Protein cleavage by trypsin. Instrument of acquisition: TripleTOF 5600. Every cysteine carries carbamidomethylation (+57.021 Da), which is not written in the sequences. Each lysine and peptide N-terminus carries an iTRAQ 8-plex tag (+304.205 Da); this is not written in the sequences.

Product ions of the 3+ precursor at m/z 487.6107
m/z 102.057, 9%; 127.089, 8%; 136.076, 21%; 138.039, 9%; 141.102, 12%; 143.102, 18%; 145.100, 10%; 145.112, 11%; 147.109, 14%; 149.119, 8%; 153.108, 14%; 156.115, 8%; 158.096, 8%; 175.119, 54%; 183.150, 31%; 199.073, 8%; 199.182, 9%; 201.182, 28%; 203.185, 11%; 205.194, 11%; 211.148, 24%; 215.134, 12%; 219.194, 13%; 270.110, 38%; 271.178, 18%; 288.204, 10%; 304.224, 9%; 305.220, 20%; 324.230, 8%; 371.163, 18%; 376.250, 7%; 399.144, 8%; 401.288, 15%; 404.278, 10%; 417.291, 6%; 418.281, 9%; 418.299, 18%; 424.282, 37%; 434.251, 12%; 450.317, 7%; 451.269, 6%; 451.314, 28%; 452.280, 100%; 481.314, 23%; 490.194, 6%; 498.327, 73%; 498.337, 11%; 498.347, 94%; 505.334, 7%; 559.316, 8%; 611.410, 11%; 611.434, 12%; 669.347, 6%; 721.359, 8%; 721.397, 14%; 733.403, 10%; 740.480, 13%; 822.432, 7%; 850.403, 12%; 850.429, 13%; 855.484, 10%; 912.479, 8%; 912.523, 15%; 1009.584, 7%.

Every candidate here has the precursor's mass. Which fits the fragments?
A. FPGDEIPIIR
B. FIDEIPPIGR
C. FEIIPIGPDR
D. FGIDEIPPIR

A, which is FPGDEIPIIR.

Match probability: 99%
Fragment annotation: 175.119 -> y_1; 288.204 -> y_2; 401.288 -> y_3; 498.337 -> y_4; 611.434 -> y_5; 740.480 -> y_6; 855.484 -> y_7; 912.523 -> y_8; 1009.584 -> y_9; 452.280 -> b_1; 721.397 -> b_4; 850.429 -> b_5; 158.096 -> y_1-NH3; 271.178 -> y_2-NH3; 481.314 -> y_4-NH3; 424.282 -> a_1; 822.432 -> a_5; 270.110 -> internal PGD; 324.230 -> internal IPI